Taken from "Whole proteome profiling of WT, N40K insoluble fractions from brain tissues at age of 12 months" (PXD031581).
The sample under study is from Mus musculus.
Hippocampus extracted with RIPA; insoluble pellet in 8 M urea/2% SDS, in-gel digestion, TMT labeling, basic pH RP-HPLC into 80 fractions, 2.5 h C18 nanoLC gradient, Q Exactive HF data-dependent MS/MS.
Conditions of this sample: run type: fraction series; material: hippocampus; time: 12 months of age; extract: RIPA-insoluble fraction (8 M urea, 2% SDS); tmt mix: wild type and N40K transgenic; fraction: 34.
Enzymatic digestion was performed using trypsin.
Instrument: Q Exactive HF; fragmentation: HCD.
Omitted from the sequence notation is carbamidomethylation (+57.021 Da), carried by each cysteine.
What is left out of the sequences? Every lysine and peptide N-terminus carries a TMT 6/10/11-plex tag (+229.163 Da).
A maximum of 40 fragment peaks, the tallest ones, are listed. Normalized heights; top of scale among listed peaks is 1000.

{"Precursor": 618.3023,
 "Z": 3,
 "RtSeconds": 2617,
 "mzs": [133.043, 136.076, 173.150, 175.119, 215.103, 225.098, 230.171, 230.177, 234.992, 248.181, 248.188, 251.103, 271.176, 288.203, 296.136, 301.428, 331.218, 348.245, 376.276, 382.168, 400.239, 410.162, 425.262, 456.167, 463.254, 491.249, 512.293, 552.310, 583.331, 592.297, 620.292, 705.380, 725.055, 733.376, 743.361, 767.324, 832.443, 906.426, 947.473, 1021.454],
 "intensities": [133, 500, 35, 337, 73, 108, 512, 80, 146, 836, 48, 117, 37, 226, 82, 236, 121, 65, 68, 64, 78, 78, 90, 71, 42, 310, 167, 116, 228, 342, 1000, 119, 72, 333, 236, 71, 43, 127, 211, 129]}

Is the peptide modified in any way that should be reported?
Modifications to report: none.

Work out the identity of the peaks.
133.043 -> immonium C(cam) | 136.076 -> immonium Y | 175.119 -> y1 | 215.103 -> int VD | 225.098 -> int SH | 230.171 -> cleaved tag | 271.176 -> y2-17 | 288.203 -> y2 | 296.136 -> int ASH | 331.218 -> b1 | 425.262 -> y3 | 456.167 -> int CASH | 463.254 -> a2 | 491.249 -> b2 | 512.293 -> y4 | 583.331 -> y5 | 592.297 -> a3 | 620.292 -> b3 | 705.380 -> a4 | 733.376 -> b4 | 743.361 -> y6 | 832.443 -> b5 | 906.426 -> y7 | 947.473 -> b6 | 1021.454 -> y8

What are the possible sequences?
1. TCEIVDYCASHLR	99%

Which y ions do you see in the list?
y1, y2, y3, y4, y5, y6, y7 and y8.

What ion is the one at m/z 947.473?
Peak m/z 947.473 -> b6: the first 6 residues (TCEIVD), charge 1+.

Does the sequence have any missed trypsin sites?
It has none.

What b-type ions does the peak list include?
b1, b2, b3, b4, b5 and b6.